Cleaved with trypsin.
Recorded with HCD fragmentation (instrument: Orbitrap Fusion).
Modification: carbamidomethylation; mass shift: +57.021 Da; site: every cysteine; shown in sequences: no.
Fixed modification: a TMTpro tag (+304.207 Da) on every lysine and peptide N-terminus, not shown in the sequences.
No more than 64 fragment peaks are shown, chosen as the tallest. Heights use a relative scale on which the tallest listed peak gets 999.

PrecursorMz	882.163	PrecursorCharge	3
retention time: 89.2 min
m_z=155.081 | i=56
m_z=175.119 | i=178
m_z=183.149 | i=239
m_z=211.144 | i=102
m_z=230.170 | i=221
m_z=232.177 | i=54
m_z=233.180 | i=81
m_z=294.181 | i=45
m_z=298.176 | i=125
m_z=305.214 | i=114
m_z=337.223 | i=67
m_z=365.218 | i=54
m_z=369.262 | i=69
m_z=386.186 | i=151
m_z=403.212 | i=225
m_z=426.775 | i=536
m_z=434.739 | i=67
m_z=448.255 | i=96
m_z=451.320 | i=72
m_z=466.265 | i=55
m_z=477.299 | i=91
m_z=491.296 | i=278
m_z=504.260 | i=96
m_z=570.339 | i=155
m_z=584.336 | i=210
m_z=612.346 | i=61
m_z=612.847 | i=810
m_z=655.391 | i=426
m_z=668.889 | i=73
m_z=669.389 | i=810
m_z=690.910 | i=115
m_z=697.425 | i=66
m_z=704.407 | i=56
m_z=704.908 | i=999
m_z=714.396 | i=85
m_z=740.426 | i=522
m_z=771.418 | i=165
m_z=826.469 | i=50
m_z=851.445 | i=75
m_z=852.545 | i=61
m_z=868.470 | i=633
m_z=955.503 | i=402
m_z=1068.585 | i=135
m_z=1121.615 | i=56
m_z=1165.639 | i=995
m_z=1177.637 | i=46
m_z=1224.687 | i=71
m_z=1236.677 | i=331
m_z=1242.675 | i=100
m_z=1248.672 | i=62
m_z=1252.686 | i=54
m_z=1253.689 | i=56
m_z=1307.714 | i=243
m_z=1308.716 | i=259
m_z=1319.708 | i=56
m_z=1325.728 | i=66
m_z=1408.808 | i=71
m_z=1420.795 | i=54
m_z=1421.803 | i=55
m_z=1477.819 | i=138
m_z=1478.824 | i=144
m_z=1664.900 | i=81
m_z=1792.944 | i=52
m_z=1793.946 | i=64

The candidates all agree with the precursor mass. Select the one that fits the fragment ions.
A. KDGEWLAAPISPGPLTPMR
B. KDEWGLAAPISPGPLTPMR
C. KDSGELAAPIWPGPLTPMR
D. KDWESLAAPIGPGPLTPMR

Final answer: B, KDEWGLAAPISPGPLTPMR.

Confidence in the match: 99%
What each peak is:
175.119 y(1)
403.212 y(3)
504.260 y(4)
714.396 y(6)
771.418 y(7)
868.470 y(8)
434.739 y(8)(2+)
955.503 y(9)
1068.585 y(10)
1165.639 y(11)
1236.677 y(12)
1307.714 y(13)
1420.795 y(14)
1477.819 y(15)
1792.944 y(17)
369.262 b(1)(2+)
852.545 b(2)
426.775 b(2)(2+)
491.296 b(3)(2+)
584.336 b(4)(2+)
1224.687 b(5)
612.847 b(5)(2+)
669.389 b(6)(2+)
1408.808 b(7)
704.908 b(7)(2+)
740.426 b(8)(2+)
386.186 y(3)-NH3
851.445 y(8)-NH3
155.081 int. PG
183.149 int. PI-CO
211.144 int. PI
298.176 int. PIS
365.218 int. PGPL
466.265 int. PGPLT
305.214 intact tag
1308.716 y(13) 13C
1421.803 y(14) 13C
1478.824 y(15) 13C
1793.946 y(17) 13C